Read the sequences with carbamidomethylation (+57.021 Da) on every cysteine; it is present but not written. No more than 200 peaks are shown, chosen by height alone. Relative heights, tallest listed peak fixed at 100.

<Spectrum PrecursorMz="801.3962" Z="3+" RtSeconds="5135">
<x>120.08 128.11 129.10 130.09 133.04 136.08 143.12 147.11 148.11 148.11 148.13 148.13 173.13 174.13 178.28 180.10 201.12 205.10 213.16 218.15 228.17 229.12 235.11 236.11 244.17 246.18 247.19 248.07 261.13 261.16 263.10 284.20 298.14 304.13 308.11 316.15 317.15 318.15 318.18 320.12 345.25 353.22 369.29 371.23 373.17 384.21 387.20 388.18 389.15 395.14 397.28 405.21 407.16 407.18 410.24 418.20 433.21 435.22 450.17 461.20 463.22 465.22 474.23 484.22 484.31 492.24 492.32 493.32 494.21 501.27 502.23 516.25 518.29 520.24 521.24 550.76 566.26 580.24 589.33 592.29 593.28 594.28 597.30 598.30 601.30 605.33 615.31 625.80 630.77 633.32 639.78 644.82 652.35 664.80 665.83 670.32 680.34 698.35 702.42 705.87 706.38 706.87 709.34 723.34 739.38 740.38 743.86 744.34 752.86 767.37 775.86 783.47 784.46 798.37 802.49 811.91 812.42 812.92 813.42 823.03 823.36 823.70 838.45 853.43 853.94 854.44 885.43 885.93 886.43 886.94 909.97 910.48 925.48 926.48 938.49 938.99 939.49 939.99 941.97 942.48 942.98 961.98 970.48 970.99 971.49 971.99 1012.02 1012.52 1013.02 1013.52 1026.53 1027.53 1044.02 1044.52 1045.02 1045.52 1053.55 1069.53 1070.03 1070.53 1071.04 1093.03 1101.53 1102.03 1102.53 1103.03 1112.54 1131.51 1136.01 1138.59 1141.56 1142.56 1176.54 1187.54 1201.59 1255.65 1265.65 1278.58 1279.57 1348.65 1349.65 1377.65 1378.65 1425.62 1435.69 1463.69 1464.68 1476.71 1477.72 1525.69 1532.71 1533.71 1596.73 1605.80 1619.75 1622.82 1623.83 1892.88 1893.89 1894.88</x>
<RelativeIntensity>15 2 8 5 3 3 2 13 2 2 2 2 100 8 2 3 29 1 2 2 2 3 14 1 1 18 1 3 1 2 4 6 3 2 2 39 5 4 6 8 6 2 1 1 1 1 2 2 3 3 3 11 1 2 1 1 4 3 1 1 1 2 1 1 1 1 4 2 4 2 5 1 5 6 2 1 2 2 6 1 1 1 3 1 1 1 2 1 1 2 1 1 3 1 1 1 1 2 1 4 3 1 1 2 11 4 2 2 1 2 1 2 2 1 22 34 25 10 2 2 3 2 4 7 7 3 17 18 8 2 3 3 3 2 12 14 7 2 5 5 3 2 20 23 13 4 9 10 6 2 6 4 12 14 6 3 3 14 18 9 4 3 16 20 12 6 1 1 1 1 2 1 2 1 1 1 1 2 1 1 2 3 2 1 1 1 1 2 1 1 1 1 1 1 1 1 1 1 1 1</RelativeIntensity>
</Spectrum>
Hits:
  SLDFGIM(+15.99)PDRLDTSVSCFVVK	99%
Modified residues: oxidation on M7; Calculated mass: 2401.1658 Da; Mass error: +0.4 ppm; Share of listed intensity explained: 81%; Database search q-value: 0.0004; Protein: UV radiation resistance-associated gene protein (UVRAG, Q9P2Y5); Protein positions: 96-116; Organism: Homo sapiens; Observed mass: 2401.167 Da; Order not fixed by the main ion series: S1-L2, P8-D9, R10-L11
Ion assignments:
147.11: y1+
246.18: y2+
345.25: y3+
173.13: y3++
492.32: y4+
652.35: y5+
739.38: y6+
838.45: y7+
925.48: y8+
1026.53: y9+
1141.56: y10+
705.87: y12++
1622.82: y14+
811.91: y14++
885.43: y15++
941.97: y16++
970.48: y17++
1044.02: y18++
1101.53: y19++
201.12: b2+
316.15: b3+
463.22: b4+
520.24: b5+
633.32: b6+
129.10: y1-H2O+
130.09: y1-NH3+
228.17: y2-H2O+
1605.80: y14-NH3+
853.43: y15-CH4SO++
909.97: y16-CH4SO++
938.49: y17-CH4SO++
961.98: y17-NH3++
1012.02: y18-CH4SO++
1069.53: y19-CH4SO++
1093.03: y19-NH3++
298.14: b3-H2O+
502.23: b5-H2O+
615.31: b6-H2O+
813.42: b8-CH4SO+
1131.51: b10-NH3+
566.26: b10-NH3++
435.22: a4+
492.24: a5+
605.33: a6+
1201.59: precursor++
205.10: internal FG
229.12: internal LD
235.11: internal DF-CO
248.07: internal SC
261.13: internal IM(+15.99)
263.10: internal DF
308.11: internal CF
318.15: internal GIM(+15.99)
318.18: internal FGI
320.12: internal DFG
395.14: internal SCF
407.18: internal CFV
433.21: internal LDFG
465.22: internal FGIM(+15.99)
494.21: internal VSCF
597.30: internal PDRLD
698.35: internal PDRLDT
120.08: imm F
133.04: imm C(cam)
236.11: internal DF-CO M+1
247.19: y2+ M+1
317.15: b3+ M+1
493.32: y4+ M+1
521.24: b5+ M+1
598.30: internal PDRLD M+1
706.38: y12++ M+1
706.87: y12++ M+2
740.38: y6+ M+1
812.42: y14++ M+1
812.92: y14++ M+2
853.94: y15-CH4SO++ M+1
854.44: y15-CH4SO++ M+2
885.93: y15++ M+1
886.43: y15++ M+2
886.94: y15++ M+3
910.48: y16-CH4SO++ M+1
926.48: y8+ M+1
938.99: y17-CH4SO++ M+1
939.49: y17-CH4SO++ M+2
939.99: y17-CH4SO++ M+3
942.48: y16++ M+1
942.98: y16++ M+2
970.99: y17++ M+1
971.49: y17++ M+2
971.99: y17++ M+3
1012.52: y18-CH4SO++ M+1
1013.02: y18-CH4SO++ M+2
1013.52: y18-CH4SO++ M+3
1027.53: y9+ M+1
1044.52: y18++ M+1
1045.02: y18++ M+2
1045.52: y18++ M+3
1070.03: y19-CH4SO++ M+1
1070.53: y19-CH4SO++ M+2
1071.04: y19-CH4SO++ M+3
1102.03: y19++ M+1
1102.53: y19++ M+2
1103.03: y19++ M+3
1142.56: y10+ M+1
1623.83: y14+ M+1

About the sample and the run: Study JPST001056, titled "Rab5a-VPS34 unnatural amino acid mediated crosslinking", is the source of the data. Organism(s): Homo sapiens. Sample conditions: material: SDS-PAGE gel band of crosslinked product (~126 kDa); treatment: crosslinking with Rab5a(Q79L)-GTP carrying BrCO6K at position 84; crosslinking partner: VPS34 complex II. Digested with trypsin. Instrument used: Orbitrap Fusion Lumos.